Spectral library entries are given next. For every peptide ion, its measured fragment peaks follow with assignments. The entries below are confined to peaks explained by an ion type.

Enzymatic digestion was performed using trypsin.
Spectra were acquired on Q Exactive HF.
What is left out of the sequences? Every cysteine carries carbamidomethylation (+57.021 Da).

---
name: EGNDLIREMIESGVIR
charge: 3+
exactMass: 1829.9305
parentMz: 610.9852
mz: [175.119, 271.176, 283.103, 288.202, 330.165, 387.270, 398.130, 444.293, 511.215, 531.324, 586.319, 595.320, 642.357, 651.862, 660.366, 708.405, 765.917, 773.450, 780.397, 851.451, 909.438, 927.451, 1040.481, 1058.488, 1153.569]
intensity: [767, 132, 347, 359, 58, 94, 619, 259, 165, 834, 47, 441, 162, 500, 1000, 431, 319, 372, 144, 209, 465, 53, 314, 183, 59]
ann: ["y1", "y2-NH3", "b3-H2O", "y2", "int. IES", "y3", "b4-H2O", "y4", "b5-H2O", "y5", "y10-H2O^2+", "y10^2+", "y6-H2O", "y11^2+", "y6", "y12^2+", "y13^2+", "y7", "b7-H2O", "y15^2+", "b8-H2O", "b8", "b9-H2O", "b9", "b10-H2O"]
Posterior probability: 0.99